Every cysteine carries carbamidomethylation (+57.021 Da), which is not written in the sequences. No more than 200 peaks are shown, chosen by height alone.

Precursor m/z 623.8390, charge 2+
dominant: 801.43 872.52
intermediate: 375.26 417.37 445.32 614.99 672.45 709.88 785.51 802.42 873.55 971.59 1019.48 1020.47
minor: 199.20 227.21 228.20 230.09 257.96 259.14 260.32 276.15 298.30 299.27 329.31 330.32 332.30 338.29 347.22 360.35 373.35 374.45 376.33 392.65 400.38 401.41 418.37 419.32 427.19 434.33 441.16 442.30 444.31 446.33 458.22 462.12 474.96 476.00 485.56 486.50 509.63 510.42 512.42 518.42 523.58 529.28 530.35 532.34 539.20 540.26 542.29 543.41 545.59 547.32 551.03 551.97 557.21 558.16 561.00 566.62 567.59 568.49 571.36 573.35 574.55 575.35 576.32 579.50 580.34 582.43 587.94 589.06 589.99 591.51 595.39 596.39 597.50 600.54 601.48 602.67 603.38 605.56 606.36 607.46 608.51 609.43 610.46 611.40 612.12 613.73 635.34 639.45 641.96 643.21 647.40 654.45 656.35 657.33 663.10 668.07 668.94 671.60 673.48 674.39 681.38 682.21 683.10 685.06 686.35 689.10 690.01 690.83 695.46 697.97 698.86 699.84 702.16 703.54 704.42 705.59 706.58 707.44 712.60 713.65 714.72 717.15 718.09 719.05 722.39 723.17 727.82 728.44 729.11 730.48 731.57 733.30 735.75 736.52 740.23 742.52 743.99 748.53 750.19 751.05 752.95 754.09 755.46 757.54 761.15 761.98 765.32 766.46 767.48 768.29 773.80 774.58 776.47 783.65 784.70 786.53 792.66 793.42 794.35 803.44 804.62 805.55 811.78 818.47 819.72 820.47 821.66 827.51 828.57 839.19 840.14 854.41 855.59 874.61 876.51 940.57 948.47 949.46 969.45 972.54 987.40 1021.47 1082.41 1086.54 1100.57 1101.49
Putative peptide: CDVSIVEALLK
Confidence in the match: firm
Modifications: only the fixed ones; Theoretical neutral mass: 1245.6639 Da; Share of listed intensity explained: 31%; Bonds covered: 9 of 10; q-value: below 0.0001; Precursor neutral mass: 1245.663 Da; Stretches of unproven order: C1-D2
What each peak is: y2 (260.32), y3 (373.35), y4 (444.31), y5 (573.35), y6 (672.45), y7 (785.51), y8 (872.52), y9 (971.59), b2 (276.15), b3 (375.26), b4 (462.12), b5 (575.35), b9 (987.40), b10 (1100.57), b5-H2O (557.21), a3 (347.22), prec-H2O++ (614.99), b3 isotope (376.33), b5-H2O isotope (558.16), b5 isotope (576.32), y6 isotope (673.48), y7 isotope (786.53), y8 isotope (873.55), y9 isotope (972.54), b10 isotope (1101.49)

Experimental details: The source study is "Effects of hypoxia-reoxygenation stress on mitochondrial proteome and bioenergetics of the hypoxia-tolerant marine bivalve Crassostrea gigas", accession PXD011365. Sample origin: Magallana gigas. The peptides come from proteins digested with trypsin. Low-resolution MS/MS; allow 0.5 m/z on fragment masses.